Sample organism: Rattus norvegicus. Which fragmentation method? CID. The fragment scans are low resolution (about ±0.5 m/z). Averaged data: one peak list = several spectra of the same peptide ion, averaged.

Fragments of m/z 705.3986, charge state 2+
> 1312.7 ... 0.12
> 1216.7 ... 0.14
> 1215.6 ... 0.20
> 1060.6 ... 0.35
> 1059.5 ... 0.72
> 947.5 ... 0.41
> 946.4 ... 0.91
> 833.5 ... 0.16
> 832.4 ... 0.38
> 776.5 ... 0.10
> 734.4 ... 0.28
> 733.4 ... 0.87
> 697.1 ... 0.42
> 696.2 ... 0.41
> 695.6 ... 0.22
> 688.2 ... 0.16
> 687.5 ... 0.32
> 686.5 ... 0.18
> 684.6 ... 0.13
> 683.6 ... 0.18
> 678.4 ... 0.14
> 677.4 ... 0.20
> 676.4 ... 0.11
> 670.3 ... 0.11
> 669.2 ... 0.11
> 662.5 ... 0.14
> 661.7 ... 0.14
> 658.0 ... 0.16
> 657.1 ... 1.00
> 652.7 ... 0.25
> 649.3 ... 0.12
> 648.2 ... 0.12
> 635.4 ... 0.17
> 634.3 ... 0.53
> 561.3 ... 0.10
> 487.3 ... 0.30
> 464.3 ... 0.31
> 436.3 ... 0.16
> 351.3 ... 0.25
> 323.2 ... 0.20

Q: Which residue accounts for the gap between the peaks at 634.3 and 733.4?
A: That is a gap of 99.1, so it matches valine (V) (residue mass 99.1).

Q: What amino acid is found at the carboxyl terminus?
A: Residue: arginine (R).

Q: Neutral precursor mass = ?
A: 1408.783 Da, where the mass equals 2 times (m/z − 1.00728).

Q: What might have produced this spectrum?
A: PPGVINVVFGTGPR
Posterior probability: 99%

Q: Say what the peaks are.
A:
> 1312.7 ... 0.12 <y13>
> 1216.7 ... 0.14 <y12 iso1>
> 1215.6 ... 0.20 <y12>
> 1060.6 ... 0.35 <y10 iso1>
> 1059.5 ... 0.72 <y10>
> 947.5 ... 0.41 <y9 iso1>
> 946.4 ... 0.91 <y9>
> 833.5 ... 0.16 <y8 iso1>
> 832.4 ... 0.38 <y8>
> 776.5 ... 0.10 <b8>
> 734.4 ... 0.28 <y7 iso1>
> 733.4 ... 0.87 <y7>
> 697.1 ... 0.42 <none>
> 696.2 ... 0.41 <prec-H2O^2>
> 695.6 ... 0.22 <none>
> 688.2 ... 0.16 <none>
> 687.5 ... 0.32 <none>
> 686.5 ... 0.18 <none>
> 684.6 ... 0.13 <none>
> 683.6 ... 0.18 <none>
> 678.4 ... 0.14 <none>
> 677.4 ... 0.20 <b7>
> 676.4 ... 0.11 <none>
> 670.3 ... 0.11 <none>
> 669.2 ... 0.11 <none>
> 662.5 ... 0.14 <none>
> 661.7 ... 0.14 <none>
> 658.0 ... 0.16 <none>
> 657.1 ... 1.00 <y13^2>
> 652.7 ... 0.25 <none>
> 649.3 ... 0.12 <none>
> 648.2 ... 0.12 <none>
> 635.4 ... 0.17 <y6 iso1>
> 634.3 ... 0.53 <y6>
> 561.3 ... 0.10 <b6-NH3>
> 487.3 ... 0.30 <y5>
> 464.3 ... 0.31 <b5>
> 436.3 ... 0.16 <a5>
> 351.3 ... 0.25 <b4>
> 323.2 ... 0.20 <a4>

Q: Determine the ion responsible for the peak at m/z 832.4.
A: The m/z 832.4 peak is y8, meaning the last 8 residues (VVFGTGPR), charge 1+.

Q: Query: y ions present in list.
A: y5, y6, y7, y8, y9, y10, y12 and y13.